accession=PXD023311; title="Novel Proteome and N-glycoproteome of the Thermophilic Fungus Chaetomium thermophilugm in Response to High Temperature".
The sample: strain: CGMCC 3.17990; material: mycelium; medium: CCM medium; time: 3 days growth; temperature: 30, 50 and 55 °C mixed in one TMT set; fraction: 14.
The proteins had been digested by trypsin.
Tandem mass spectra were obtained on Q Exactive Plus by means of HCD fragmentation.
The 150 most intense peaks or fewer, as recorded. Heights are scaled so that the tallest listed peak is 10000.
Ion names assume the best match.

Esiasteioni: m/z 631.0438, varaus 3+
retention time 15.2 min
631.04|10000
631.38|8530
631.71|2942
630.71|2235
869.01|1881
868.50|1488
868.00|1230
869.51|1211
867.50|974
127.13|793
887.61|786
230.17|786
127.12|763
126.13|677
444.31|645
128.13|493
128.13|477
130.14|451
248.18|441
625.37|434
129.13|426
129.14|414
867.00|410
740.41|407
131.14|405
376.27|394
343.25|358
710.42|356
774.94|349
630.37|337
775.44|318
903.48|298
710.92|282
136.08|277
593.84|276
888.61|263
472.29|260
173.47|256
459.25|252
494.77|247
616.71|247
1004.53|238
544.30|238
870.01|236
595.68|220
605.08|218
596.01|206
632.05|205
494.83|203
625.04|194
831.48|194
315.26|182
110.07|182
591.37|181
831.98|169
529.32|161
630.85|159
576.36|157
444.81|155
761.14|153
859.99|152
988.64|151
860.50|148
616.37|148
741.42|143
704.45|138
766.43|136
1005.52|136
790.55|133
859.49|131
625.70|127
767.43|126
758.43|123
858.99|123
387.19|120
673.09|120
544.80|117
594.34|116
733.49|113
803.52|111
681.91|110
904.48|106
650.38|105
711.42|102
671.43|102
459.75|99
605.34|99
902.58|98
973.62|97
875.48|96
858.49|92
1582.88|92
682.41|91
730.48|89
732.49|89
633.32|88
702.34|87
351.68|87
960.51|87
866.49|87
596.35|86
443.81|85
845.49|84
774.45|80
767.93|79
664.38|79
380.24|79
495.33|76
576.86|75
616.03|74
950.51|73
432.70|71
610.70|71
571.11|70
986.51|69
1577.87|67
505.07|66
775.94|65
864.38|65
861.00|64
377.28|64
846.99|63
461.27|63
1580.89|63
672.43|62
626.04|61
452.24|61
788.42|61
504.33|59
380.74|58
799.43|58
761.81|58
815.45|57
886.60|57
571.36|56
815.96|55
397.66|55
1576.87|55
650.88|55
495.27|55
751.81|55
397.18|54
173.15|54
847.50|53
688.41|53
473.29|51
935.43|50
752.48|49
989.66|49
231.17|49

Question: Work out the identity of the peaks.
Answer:
126.13,reporter ion
127.12,reporter ion
127.13,reporter ion
128.13,reporter ion
128.13,reporter ion
129.13,reporter ion
129.14,reporter ion
130.14,reporter ion
131.14,reporter ion
136.08,imm Y
230.17,cleaved tag
231.17,cleaved tag isotope
315.26,a_1
343.25,b_1
376.27,y_1
377.28,y_1 isotope
444.31,y_4++
444.81,y_4++ isotope
472.29,b_2
473.29,b_2 isotope
494.83,y_5++
495.33,y_5++ isotope
529.32,b_3
576.36,y_6++
576.86,y_6++ isotope
625.04,precursor-H2O+++
625.37,precursor-NH3+++
625.70,precursor-NH3+++ isotope
626.04,precursor-NH3+++ 2nd isotope
631.04,precursor+++
631.38,precursor+++ isotope
631.71,precursor+++ 2nd isotope
632.05,precursor+++ 3rd isotope
681.91,y_8++
682.41,y_8++ isotope
710.42,y_9++
710.92,y_9++ isotope
711.42,y_9++ 2nd isotope
740.41,b_5
741.42,b_5 isotope
758.43,b_10++
766.43,y_10-NH3++
774.94,y_10++
775.44,y_10++ isotope
775.94,y_10++ 2nd isotope
790.55,y_3
875.48,a_6
887.61,y_4
888.61,y_4 isotope
903.48,b_6
904.48,b_6 isotope
986.51,b_7-H2O
988.64,y_5
989.66,y_5 isotope
1004.53,b_7
1005.52,b_7 isotope

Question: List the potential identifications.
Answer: [TMT6plex]-IQ[Deamidated]GPNYTPGK[TMT6plex]K[TMT6plex]
ID confidence: 99%
Alternative assignments: -

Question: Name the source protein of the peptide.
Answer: Elongation factor 2 (CTHT_0033570, G0S5T7, Chaetomium thermophilum), residues 415 to 425.

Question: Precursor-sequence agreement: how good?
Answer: Calculation gives m/z 631.0467, hence an error of -4.6 ppm.

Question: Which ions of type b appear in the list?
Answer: b1, b2, b3, b5, b6, b7 and b10.

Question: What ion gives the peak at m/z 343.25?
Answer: The ion observed at m/z 343.25 is b_1. It represents the first residue (I), charge 1+.